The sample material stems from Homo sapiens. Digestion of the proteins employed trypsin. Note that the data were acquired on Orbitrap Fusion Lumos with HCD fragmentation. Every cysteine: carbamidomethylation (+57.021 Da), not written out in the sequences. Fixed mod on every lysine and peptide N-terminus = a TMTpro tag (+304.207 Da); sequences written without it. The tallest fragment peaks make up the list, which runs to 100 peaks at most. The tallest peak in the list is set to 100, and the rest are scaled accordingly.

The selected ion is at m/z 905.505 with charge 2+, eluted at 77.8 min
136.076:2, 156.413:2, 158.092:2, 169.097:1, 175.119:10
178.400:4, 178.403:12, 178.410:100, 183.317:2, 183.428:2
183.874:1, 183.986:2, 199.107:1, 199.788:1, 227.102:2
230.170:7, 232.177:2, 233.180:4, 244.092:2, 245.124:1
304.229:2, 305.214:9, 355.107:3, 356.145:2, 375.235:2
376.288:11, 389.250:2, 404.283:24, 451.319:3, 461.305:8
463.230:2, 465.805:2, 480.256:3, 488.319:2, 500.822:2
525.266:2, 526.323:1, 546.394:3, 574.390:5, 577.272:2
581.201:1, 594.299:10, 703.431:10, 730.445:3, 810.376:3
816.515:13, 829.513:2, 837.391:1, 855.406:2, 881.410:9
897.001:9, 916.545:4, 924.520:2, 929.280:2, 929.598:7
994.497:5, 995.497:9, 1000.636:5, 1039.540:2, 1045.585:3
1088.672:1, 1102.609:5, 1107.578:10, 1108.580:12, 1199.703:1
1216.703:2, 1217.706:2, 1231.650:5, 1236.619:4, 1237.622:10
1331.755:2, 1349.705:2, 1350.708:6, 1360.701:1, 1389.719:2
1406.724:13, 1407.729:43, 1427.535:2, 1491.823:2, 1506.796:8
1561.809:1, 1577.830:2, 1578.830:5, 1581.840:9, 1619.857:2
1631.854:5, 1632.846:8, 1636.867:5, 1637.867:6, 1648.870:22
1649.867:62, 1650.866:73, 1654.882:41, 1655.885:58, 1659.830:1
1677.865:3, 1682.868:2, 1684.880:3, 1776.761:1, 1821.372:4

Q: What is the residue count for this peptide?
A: The peptide has 14 residues.

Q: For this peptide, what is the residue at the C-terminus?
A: R, arginine.

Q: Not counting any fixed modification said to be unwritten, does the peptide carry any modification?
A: No reportable modification.

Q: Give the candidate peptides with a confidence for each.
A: VGLELIASENFASR [0.99]

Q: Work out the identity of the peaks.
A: y1-NH3 = 158.092, y1 = 175.119, y2-NH3 = 245.124, cleaved tag = 305.214, a1 = 376.288, b1 = 404.283, b2 = 461.305, y4-NH3 = 463.230, y4 = 480.256, a3 = 546.394, b3 = 574.390, y5-NH3 = 577.272, y5 = 594.299, b4 = 703.431, y7 = 810.376, b5 = 816.515, y8 = 881.410, b6 = 929.598, y9 = 994.497, b7 = 1000.636, y10 = 1107.578, y10 iso1 = 1108.580, b9 = 1216.703, b9 iso1 = 1217.706, y11 = 1236.619, y12 = 1349.705, y13 = 1406.724

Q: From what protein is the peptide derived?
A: Serine hydroxymethyltransferase, cytosolic (SHMT1, P34896), residues 46 to 59.